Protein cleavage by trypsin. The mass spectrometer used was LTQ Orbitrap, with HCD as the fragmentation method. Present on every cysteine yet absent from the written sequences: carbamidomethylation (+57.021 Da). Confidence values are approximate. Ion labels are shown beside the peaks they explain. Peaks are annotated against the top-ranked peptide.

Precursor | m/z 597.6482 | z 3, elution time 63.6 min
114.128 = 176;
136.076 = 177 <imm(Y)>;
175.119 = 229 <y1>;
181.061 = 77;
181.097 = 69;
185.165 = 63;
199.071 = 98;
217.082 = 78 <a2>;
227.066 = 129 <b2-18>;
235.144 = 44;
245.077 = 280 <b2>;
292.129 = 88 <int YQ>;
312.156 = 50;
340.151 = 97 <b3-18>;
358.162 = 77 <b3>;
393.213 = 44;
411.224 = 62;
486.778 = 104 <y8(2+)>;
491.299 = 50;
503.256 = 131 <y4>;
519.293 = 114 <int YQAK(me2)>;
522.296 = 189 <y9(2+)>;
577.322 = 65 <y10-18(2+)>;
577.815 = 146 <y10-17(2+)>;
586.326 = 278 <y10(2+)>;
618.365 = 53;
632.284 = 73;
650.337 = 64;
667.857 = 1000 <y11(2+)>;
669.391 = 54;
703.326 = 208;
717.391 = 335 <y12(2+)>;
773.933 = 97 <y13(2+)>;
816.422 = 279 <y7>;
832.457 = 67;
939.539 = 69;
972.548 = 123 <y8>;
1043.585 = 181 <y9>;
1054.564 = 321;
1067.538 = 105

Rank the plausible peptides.
#1 EDLVYQAK(me2)LAEQAER (0.90)

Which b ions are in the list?
b2 and b3.

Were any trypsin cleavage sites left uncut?
Missed sites: 0.